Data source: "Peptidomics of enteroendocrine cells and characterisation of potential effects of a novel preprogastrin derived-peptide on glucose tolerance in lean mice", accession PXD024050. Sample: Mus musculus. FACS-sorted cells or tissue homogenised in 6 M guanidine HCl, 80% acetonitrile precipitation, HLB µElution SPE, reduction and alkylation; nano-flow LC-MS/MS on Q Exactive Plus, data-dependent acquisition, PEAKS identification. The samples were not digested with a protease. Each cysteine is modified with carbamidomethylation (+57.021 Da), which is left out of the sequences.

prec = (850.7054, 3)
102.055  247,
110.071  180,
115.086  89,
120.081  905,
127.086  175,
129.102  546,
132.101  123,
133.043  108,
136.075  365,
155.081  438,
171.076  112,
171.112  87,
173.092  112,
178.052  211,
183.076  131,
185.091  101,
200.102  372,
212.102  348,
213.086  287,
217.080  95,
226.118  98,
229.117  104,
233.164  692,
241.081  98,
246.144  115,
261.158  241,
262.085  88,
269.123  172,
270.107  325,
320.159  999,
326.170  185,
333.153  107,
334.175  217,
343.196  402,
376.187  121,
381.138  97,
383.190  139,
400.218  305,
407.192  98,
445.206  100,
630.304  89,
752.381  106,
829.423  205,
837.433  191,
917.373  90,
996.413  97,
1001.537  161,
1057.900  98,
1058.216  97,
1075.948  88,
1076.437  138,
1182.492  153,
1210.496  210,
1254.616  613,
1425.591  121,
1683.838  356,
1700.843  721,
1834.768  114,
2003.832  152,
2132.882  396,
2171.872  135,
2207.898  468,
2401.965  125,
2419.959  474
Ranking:
1) FLDTCCKAADKDTCFSTEGPNL [secure]
Modified residues: only the fixed ones
Elemental formula: C106H164N28O39S3
Theoretical neutral mass: 2549.0873 Da
Bond coverage: 11 of 21
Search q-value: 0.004
Protein: Albumin (Alb, P07724)
Residues: 578-599
Residues the ladder does not order: F1-L2, T4-A8, A9-D10, K11-D12, T13-F15, T17-E18
Assignments:
120.081,F immonium
233.164,a2
2207.898,b19
343.196,y3
2132.882,b18-H2O
400.218,y4
102.055,E immonium
261.158,b2
326.170,y3-NH3
269.123,GPN internal
1182.492,b10
2003.832,b17-H2O
383.190,y4-NH3
2401.965,b21-NH3
132.101,y1
1425.591,b12
376.187,b3
246.144,y2
133.043,C(cam) immonium
229.117,y2-NH3
996.413,b8
917.373,b15++
630.304,y6
1075.948,b18++